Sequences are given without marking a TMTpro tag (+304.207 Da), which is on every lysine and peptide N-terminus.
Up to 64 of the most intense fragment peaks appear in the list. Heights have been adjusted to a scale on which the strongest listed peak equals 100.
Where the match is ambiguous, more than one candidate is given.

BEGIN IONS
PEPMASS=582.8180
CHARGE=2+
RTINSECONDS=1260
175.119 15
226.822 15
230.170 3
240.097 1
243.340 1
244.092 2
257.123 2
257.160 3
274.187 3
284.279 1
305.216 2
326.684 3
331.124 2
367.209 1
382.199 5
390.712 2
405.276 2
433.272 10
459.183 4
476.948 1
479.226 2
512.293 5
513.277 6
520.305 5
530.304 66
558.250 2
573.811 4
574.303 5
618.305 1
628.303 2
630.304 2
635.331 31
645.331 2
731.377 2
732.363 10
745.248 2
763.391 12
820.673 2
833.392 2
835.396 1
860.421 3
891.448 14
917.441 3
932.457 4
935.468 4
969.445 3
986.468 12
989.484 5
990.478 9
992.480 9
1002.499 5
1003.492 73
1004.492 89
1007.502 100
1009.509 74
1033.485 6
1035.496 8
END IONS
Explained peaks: 175.119 -> y1 +R | 274.187 -> y2 +V | 530.304 -> y4 +QQ | 645.331 -> y5 +D | 732.363 -> y6 +S | 433.272 -> b1 +Q | 520.305 -> b2 +S | 635.331 -> b3 +D | 763.391 -> b4 +Q | 891.448 -> b5 +Q | 257.160 -> y2-17 | 512.293 -> y4-18 | 513.277 -> y4-17 | 628.303 -> y5-17 | 618.305 -> b3-17 | 405.276 -> a1 | 573.811 -> precursor-18(2+) | 574.303 -> precursor-17(2+) | 331.124 -> int(SDQ) | 459.183 -> int(SDQQ) | 305.216 -> tag ion
Match: QSDQQVR - 99%
Mods: only the fixed ones; Elemental formula: C41[13C]7H82N14[15N]2O17; Precursor error: -0.4 ppm; Share of listed intensity explained: 31%; Backbone bonds with an ion: 6 of 6; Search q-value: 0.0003; From protein: Large ribosomal subunit protein uL1 (rplA, Q6MJ04); Residues: 52-58

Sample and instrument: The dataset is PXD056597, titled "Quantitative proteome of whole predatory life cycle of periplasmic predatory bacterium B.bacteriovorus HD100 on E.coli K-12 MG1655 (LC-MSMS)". The biological source of the sample is Bdellovibrio bacteriovorus HD100. Sample details: strain: HD100 and K-12 MG1655; material: cell pellet; genotype: wild type; medium: Ca/HEPES buffer. The protein sample was treated with trypsin for digestion. MS instrument: Orbitrap Fusion Lumos.